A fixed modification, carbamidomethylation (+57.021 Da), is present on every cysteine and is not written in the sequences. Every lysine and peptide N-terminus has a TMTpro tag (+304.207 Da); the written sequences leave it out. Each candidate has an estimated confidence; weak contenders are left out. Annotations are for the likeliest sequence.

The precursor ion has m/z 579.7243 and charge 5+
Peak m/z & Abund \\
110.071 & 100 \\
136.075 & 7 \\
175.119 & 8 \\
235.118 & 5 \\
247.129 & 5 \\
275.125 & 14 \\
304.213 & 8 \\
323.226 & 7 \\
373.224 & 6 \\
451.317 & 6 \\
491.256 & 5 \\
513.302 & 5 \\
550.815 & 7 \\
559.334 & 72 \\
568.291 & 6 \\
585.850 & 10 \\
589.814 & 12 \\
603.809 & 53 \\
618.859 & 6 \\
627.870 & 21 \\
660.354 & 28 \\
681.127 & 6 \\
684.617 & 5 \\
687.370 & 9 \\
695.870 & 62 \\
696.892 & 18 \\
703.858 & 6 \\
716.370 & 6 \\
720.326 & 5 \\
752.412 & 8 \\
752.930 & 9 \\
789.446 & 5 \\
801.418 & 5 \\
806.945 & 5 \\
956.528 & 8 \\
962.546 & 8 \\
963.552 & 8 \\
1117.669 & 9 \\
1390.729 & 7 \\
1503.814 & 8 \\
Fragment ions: 110.071 imm H; 136.075 imm Y; 175.119 y1+; 235.118 internal HP; 247.129 internal HH-CO; 275.125 internal HH; 304.213 y2++; 373.224 y7+++; 491.256 b5++; 550.815 y7-NH3++; 559.334 y7++; 568.291 b7++; 603.809 b8++; 618.859 y8-H2O++; 627.870 y8++; 660.354 b9++; 687.370 b3-NH3+; 695.870 b10++; 752.412 b11++; 752.930 y10++; 801.418 b4-NH3+; 1117.669 y7+; 1390.729 b10+; 1503.814 b11+
Ranking:
* RDQNYPGAIAIHHPNVAEKR (secure)
PTMs: only the fixed ones | Formula: C115[13C]14H206N36[15N]4O35 | Calculated mass: 2893.5920 Da | Explained intensity: 79% | Bond coverage: 10 of 19 | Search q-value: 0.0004 | Protein match: Protease 1 (P15636) | Taxon: Achromobacter lyticus | Order not fixed by the main ion series: R1-Y5, P6-G7, P14-E18

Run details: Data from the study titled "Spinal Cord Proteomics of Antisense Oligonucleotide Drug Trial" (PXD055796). This one is from Homo sapiens. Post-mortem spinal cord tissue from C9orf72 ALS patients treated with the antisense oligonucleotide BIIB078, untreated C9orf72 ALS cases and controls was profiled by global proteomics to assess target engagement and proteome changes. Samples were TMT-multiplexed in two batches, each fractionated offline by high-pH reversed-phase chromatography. Recorded for this sample: run type: fraction series; material: spinal cord tissue; extract: high-pH reversed-phase peptide fraction; fraction: 05. Digestion enzyme: trypsin. The spectra come from Orbitrap Astral, and fragmentation was by HCD.